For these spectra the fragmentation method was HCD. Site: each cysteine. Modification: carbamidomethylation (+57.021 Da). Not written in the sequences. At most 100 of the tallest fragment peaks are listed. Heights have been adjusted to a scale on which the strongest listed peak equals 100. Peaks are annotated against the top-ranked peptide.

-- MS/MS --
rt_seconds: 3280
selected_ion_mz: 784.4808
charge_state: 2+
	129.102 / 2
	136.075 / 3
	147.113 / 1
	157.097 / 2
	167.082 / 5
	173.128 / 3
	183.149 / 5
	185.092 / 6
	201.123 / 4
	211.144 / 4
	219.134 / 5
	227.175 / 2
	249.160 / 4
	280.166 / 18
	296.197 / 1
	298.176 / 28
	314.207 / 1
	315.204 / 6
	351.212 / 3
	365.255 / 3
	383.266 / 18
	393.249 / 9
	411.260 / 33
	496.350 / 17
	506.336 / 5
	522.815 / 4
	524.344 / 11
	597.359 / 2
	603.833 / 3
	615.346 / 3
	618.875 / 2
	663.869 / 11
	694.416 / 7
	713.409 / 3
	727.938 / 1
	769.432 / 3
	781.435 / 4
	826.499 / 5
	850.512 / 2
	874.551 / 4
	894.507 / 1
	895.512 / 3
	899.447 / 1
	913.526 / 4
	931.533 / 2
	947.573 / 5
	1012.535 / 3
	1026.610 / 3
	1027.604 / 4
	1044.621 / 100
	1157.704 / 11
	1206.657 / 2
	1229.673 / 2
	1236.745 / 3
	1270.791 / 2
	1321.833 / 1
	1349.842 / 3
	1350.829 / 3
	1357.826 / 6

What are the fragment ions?
157.097 = int(PS-CO) | 167.082 = int(PS-H2O) | 183.149 = a2 | 185.092 = int(PS) | 201.123 = y2-H2O | 211.144 = b2 | 219.134 = y2 | 227.175 = int(LL) | 280.166 = b3-H2O | 298.176 = b3 | 314.207 = y3-H2O | 351.212 = int(PPR) | 383.266 = a4 | 393.249 = b4-H2O | 411.260 = b4 | 496.350 = a5 | 506.336 = b5-H2O | 522.815 = y10^2 | 524.344 = b5 | 597.359 = y6 | 618.875 = b12^2 | 694.416 = y7 | 727.938 = y14^2 | 850.512 = y8 | 874.551 = b8 | 947.573 = y9 | 1026.610 = y10-H2O | 1027.604 = y10-NH3 | 1044.621 = y10 | 1157.704 = y11 | 1236.745 = b12 | 1270.791 = y12 | 1321.833 = a13 | 1349.842 = b13 | 1357.826 = y13

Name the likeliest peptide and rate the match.
LPSLLPPRPPPALSL (0.99)